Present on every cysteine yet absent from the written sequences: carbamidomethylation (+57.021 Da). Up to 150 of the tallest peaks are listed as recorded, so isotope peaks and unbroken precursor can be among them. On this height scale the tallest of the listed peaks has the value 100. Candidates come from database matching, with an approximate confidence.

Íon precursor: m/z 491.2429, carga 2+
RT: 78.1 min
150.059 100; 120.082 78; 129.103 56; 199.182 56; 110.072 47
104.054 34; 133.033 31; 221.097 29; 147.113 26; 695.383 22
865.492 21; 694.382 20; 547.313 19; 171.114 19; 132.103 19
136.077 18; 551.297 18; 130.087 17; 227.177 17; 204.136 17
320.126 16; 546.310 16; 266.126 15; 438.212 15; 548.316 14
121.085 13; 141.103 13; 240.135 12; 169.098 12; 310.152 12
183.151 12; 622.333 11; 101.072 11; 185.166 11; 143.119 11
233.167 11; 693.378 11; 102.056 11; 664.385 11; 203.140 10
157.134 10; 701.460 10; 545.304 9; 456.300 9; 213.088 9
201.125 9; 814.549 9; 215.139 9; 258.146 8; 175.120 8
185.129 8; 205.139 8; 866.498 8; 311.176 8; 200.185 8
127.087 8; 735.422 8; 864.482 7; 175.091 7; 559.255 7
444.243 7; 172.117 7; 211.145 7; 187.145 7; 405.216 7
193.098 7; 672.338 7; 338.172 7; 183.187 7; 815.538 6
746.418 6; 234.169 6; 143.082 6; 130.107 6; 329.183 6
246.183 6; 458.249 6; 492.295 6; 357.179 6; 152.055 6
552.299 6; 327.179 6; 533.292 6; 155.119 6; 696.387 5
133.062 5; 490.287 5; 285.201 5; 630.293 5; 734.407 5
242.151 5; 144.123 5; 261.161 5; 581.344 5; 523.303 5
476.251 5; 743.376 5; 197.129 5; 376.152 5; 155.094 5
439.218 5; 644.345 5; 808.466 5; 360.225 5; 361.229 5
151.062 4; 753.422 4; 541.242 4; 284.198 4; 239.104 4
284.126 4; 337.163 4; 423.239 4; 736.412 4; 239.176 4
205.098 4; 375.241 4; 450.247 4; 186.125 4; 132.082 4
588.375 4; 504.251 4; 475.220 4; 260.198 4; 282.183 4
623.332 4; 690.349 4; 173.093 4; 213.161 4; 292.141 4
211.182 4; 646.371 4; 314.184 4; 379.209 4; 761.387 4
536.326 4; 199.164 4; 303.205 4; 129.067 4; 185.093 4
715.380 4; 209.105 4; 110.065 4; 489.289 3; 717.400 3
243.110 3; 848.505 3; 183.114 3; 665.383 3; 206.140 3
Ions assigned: 150.06 -> y1 +M | 221.10 -> y2 +A | 258.15 -> b2 +EK | 405.22 -> b3 +F | 690.35 -> b6 +GDL | 761.39 -> b7 +A | 240.14 -> b2-H2O | 559.26 -> b5-H2O | 672.34 -> b6-H2O | 337.16 -> b6-NH3++ | 743.38 -> b7-H2O | 102.06 -> a1 | 320.13 -> int(FGD) | 357.18 -> int(GDLA) | 104.05 -> imm M | 120.08 -> imm F | 121.09 -> imm F isotope | 151.06 -> y1 isotope
Candidates, best first:
- EKFGDLAAM	0.95
PTMs: none | Calculated monoisotopic mass: 980.4637 Da | Error: +7.7 ppm | Intensity explained: 23% | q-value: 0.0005 | Protein match: ATP synthase subunit d, mitochondrial (ATP7, Q59PV8) | Location: 166-174 | Species: Candida albicans

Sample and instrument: The sample comes from Candida albicans. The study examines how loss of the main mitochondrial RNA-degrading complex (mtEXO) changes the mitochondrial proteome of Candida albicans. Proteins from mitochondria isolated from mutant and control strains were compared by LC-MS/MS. The sample: material: isolated mitochondria; extract: FASP trypsin digest. Digested with trypsin. Spectra from LTQ Orbitrap Elite, fragmentation method HCD.